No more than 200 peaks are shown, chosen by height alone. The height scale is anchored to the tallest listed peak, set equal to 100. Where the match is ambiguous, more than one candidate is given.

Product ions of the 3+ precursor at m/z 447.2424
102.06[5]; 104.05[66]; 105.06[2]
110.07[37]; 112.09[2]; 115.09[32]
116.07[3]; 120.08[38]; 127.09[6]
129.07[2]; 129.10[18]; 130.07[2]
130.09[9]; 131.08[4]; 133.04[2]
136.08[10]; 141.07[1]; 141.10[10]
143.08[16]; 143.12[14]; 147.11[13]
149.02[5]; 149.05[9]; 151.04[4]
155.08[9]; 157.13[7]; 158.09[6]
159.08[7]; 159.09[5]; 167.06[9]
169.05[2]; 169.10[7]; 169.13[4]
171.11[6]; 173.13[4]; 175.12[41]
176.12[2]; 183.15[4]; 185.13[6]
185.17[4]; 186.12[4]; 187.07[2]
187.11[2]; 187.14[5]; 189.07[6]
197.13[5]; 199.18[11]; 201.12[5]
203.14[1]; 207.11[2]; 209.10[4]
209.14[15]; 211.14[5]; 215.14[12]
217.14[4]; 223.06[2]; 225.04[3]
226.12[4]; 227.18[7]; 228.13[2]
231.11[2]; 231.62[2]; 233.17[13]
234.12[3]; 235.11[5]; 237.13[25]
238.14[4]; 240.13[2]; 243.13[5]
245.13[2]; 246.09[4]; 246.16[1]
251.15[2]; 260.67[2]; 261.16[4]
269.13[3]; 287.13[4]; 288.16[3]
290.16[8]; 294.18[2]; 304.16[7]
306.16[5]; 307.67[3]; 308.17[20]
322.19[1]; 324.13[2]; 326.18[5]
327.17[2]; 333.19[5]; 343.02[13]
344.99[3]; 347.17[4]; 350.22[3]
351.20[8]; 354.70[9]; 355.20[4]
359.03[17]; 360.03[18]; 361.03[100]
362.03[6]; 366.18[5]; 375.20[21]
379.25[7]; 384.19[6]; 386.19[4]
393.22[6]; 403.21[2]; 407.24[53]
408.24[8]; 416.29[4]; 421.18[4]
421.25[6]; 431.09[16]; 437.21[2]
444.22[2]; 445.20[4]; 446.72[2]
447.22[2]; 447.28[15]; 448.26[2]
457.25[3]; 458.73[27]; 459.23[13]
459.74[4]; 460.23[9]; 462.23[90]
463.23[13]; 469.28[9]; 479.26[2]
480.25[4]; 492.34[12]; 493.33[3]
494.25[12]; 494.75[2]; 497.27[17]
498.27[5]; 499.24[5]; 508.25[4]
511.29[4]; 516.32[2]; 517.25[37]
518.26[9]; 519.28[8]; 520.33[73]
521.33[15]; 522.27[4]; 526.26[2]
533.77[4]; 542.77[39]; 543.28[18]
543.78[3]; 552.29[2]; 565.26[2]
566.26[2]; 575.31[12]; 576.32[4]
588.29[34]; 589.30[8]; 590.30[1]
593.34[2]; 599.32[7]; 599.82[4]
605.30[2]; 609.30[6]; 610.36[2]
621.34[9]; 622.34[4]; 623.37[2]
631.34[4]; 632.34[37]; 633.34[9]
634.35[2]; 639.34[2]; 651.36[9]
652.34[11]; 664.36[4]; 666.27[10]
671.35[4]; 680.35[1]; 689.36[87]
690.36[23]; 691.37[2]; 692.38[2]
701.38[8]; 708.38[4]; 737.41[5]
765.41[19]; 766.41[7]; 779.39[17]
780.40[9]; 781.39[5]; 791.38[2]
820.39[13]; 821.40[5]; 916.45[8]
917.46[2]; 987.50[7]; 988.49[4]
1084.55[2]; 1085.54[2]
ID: HVAVLMGGLSAER - 0.99
Molecular formula: C57H98N18O17S; Precursor error: -1.8 ppm; Explained intensity: 47%; Bond coverage: 11 of 12; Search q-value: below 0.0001; Stretches of unproven order: H1-V2
Fragment matches:
462.23,y4
689.36,y7
520.33,b5
104.05,imm. M
407.24,b4
175.12,y1
110.07,imm. H
632.34,y6
458.73,y9-NH3^2
237.13,b2
690.36,y7 M+1
375.20,y3
308.17,b3
765.41,b8
521.33,b5 M+1
209.14,a2
143.12,int(VA-CO)
459.23,y9-NH3^2 M+1
820.39,y8
463.23,y4 M+1
575.31,y5
633.34,y6 M+1
354.70,b7^2
916.45,y9-NH3
408.24,b4 M+1
290.16,b3-H2O
766.41,b8 M+1
159.08,int(SA)
304.16,y2
379.25,a4
171.11,int(VA)
158.09,y1-NH3
189.07,int(MG)
201.12,int(LS)
821.40,y8 M+1
326.18,b6^2
737.41,a8
102.06,imm. E
287.13,y2-NH3
671.35,y7-H2O
131.08,int(SA-CO)
217.14,int(LM-CO)
173.13,int(LS-CO)
445.20,y4-NH3
708.38,b7
238.14,b2 M+1
355.20,b7^2 M+1
246.09,int(MGG)
576.32,y5 M+1
288.16,y5^2
307.67,y6-H2O^2
634.35,y6 M+2
444.22,y4-H2O
917.46,y9-NH3 M+1
245.13,int(LM)
112.09,imm. R-NH3
176.12,y1 M+1
231.62,y4^2
228.13,int(GGL)
260.67,b5^2
691.37,y7 M+2
105.06,imm. M M+1
141.07,int(SA-H2O)

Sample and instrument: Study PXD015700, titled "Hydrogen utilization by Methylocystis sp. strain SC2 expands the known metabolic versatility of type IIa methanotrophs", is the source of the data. Taxonomy: Methylocystis hydrogenophila. Sample details: strain: SC2; material: cells. Digestion was done with trypsin. Spectra from Q Exactive.